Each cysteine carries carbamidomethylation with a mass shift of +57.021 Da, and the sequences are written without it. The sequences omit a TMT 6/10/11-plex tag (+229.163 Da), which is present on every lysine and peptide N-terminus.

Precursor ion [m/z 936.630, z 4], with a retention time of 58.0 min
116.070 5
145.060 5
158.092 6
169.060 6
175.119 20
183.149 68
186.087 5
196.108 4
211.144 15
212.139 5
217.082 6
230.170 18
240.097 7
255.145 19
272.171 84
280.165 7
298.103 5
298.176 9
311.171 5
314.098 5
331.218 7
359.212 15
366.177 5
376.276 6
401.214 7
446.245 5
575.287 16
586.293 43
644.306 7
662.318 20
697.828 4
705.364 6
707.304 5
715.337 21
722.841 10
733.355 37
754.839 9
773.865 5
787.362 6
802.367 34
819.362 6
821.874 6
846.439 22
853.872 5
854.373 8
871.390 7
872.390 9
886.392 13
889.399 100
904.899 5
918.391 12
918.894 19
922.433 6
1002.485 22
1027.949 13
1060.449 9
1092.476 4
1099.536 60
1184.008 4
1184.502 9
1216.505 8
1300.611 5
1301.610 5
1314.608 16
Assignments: 175.119 (y1 +R) | 272.171 (y2 +P) | 401.214 (y3 +E) | 586.293 (y5 +GQ) | 715.337 (y6 +E) | 802.367 (y7 +S) | 889.399 (y8 +S) | 1002.485 (y9 +I) | 1099.536 (y10 +P) | 1300.611 (y13 +GGS) | 359.212 (b1 +E) | 446.245 (b2 +S) | 575.287 (b3 +E) | 662.318 (b4 +S) | 733.355 (b5 +A) | 846.439 (b6 +L) | 754.839 (b11²⁺) | 819.362 (b12²⁺ +E) | 158.092 (y1-NH3) | 255.145 (y2-NH3) | 871.390 (y8-H2O) | 644.306 (b4-H2O) | 853.872 (b13-H3PO4²⁺) | 918.391 (b14-H3PO4²⁺) | 331.218 (a1) | 705.364 (a5) | 145.060 (int(GS)) | 183.149 (int(PI-CO)) | 186.087 (int(GQ)) | 211.144 (int(PI)) | 217.082 (int(SE)) | 280.165 (int(SPI-H2O)) | 298.176 (int(SPI)) | 230.170 (whole tag) | 854.373 (b13-H3PO4²⁺ 13C) | 918.894 (b14-H3PO4²⁺ 13C) | 1301.610 (y13 13C)
Call: ESESALM(ox)EDRDES(ph)EVS(ph)DEGGSPISSEGQEPR (0.65) or ESESALM(ox)EDRDES(ph)EVSDEGGS(ph)PISSEGQEPR (0.35)
The site of the modification is ambiguous.
Species: Homo sapiens
Neutral mass: 3742.491 Da

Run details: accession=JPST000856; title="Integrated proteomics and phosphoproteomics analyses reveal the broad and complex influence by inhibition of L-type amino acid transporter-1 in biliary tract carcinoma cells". This sample is of Homo sapiens origin. The sample: strain: KKU-100; material: biliary tract cancer cells; extract: IMAC phosphopeptide enrichment. The digesting enzyme was trypsin. Instrument for these spectra: Q Exactive.